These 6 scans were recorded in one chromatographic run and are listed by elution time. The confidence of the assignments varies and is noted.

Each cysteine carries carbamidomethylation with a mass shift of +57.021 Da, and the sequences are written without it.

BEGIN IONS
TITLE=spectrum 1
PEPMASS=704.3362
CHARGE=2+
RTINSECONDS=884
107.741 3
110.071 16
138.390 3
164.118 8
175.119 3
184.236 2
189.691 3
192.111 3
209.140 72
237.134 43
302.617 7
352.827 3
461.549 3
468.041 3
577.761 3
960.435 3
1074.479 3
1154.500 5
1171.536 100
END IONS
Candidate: HVPNTTQEYYR, 90%
Modifications: none
Backbone bonds with an ion: 4 of 10
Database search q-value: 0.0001
Organism: Aspergillus brasiliensis
Observed mass: 1406.658 Da
Fragment ions: 110.071 is immonium H, 175.119 is y1+, 209.140 is a2+, 237.134 is b2+, 577.761 is y9-NH3++, 960.435 is y7+, 1074.479 is y8+, 1154.500 is y9-NH3+, 1171.536 is y9+

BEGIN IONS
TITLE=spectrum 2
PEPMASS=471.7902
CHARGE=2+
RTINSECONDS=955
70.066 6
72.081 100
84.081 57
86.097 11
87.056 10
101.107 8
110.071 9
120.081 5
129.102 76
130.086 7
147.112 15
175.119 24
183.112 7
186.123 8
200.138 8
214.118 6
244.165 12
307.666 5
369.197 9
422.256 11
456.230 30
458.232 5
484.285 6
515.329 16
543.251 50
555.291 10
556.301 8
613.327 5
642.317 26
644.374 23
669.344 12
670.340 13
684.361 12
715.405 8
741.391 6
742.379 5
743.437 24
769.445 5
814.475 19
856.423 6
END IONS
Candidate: KAVEGAIRV, 99%
Modifications: none
Backbone bonds with an ion: 5 of 8
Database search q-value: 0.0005
Organism: Aspergillus brasiliensis
Observed mass: 941.566 Da
Fragment ions: 72.081 is immonium V, 84.081 is immonium K-NH3, 86.097 is immonium L/I, 101.107 is a1+, 183.112 is b2-NH3+, 200.138 is b2+, 515.329 is y5+, 556.301 is b6+, 644.374 is y6+, 743.437 is y7+, 814.475 is y8+

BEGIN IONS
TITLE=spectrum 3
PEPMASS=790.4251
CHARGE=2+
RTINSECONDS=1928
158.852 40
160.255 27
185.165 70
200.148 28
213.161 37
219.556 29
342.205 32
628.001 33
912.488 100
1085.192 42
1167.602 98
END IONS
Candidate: VIEAPSAPVSQTPQR, 90%
Modifications: none
Backbone bonds with an ion: 4 of 14
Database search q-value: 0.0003
Organism: Aspergillus brasiliensis
Observed mass: 1578.836 Da
Fragment ions: 185.165 is a2+, 213.161 is b2+, 342.205 is b3+, 912.488 is y8+, 1167.602 is y11+

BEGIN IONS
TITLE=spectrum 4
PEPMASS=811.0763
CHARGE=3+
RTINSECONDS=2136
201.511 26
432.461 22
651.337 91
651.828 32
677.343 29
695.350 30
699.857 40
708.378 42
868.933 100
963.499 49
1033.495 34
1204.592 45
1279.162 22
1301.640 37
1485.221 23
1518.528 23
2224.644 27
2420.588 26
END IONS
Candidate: AAGGVGGPGAPPSGPPPSGPASGPPGGAPR, 60%; else none of these, 40%
Observed mass: 2430.207 Da
Fragment ions: 651.337 is y15++, 677.343 is b10-H2O+, 695.350 is b10+, 699.857 is y16++, 708.378 is y8+, 868.933 is y20++, 963.499 is y11+, 1033.495 is b14+, 1204.592 is y14+, 1301.640 is y15+

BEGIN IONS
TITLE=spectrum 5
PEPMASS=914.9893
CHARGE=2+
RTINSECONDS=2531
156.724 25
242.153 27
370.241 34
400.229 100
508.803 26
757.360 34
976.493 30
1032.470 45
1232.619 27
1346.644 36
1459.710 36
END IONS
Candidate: IKQLNSLFQGANDGPAR, 90%
Modifications: none
Backbone bonds with an ion: 6 of 16
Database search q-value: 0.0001
Organism: Aspergillus brasiliensis
Observed mass: 1827.964 Da
Fragment ions: 370.241 is b3+, 400.229 is y4+, 757.360 is y8+, 1032.470 is y10+, 1232.619 is y12+, 1346.644 is y13+, 1459.710 is y14+

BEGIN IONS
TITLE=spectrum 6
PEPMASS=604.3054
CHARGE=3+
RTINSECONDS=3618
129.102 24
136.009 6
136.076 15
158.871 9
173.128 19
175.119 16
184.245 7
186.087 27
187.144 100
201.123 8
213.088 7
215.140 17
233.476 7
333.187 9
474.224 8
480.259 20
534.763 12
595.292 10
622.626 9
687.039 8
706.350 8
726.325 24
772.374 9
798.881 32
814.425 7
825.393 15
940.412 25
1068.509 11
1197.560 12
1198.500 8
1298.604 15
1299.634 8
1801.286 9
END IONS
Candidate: TIGQITEKDVMDFASR, 99%
Modifications: none
Backbone bonds with an ion: 12 of 15
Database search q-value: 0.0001
Organism: Aspergillus brasiliensis
Observed mass: 1809.894 Da
Fragment ions: 175.119 is y1+, 186.087 is internal-GQ, 187.144 is a2+, 215.140 is b2+, 333.187 is y3+, 480.259 is y4+, 534.763 is y9++, 595.292 is y5+, 706.350 is y12++, 726.325 is y6+, 798.881 is y14++, 825.393 is y7+, 940.412 is y8+, 1068.509 is y9+, 1197.560 is y10+, 1298.604 is y11+

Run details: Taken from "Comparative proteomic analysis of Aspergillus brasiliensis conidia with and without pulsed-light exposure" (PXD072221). The sample was taken from Aspergillus brasiliensis CBS 101740. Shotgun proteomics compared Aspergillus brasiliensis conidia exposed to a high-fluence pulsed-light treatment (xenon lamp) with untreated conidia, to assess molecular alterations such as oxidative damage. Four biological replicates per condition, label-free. Sample details: strain: CBS 101740; material: conidia; treatment: pulsed light; dose: 1.24 J/cm2. Protein digestion was performed with trypsin. Acquisition was done on Q Exactive HF.